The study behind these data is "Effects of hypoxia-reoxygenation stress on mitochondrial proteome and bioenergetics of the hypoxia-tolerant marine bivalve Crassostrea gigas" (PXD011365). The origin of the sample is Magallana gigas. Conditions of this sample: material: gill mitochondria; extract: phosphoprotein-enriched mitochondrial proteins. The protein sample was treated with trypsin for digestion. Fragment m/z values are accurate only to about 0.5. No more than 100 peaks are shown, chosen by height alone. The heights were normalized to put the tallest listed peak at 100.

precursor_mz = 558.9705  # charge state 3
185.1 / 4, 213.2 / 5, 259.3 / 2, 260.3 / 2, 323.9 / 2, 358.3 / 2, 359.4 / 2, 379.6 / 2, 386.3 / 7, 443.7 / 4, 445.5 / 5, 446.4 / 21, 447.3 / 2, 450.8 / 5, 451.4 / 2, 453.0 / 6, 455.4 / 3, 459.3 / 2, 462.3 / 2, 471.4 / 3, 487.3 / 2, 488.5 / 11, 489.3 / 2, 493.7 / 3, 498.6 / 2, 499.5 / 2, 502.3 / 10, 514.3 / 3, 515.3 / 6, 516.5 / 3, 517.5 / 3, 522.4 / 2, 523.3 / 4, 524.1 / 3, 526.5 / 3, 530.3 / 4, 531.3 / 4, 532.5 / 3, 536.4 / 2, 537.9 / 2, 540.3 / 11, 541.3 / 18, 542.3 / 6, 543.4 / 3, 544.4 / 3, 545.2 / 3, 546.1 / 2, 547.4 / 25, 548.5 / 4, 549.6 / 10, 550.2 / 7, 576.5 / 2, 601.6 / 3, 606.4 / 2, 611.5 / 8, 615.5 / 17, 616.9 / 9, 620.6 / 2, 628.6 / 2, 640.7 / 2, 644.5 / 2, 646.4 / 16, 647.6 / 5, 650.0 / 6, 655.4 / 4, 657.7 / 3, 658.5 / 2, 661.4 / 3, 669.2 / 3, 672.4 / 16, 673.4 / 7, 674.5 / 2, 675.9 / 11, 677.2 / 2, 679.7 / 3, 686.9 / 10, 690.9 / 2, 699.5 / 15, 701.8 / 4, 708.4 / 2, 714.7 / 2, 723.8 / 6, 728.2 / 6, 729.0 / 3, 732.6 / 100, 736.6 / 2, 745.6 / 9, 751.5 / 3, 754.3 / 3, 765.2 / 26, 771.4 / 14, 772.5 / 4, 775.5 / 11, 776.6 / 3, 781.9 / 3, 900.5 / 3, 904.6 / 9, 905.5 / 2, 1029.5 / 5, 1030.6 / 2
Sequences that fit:
1. NAMEILVEEVTSVIK | 99%
Monoisotopic mass: 1673.8910 Da
Mass error: -0.8 ppm
Backbone bonds with an ion: 10 of 14
Peak labels: 260.3 (y2); 359.4 (y3); 446.4 (y4); 447.3 (y4 isotope); 502.3 (y9++); 541.3 (b5-H2O); 547.4 (y5); 548.5 (y5 isotope); 615.5 (b11++ or y11++); 646.4 (y6); 647.6 (y6 isotope); 655.4 (b6-NH3); 672.4 (b6); 673.4 (b6 isotope); 699.5 (b13-H2O++); 745.6 (y13++); 765.2 (b14++); 771.4 (b7); 772.5 (b7 isotope); 775.5 (y7); 776.6 (y7 isotope); 900.5 (b8); 904.6 (y8); 905.5 (y8 isotope); 1029.5 (b9); 1030.6 (b9 isotope)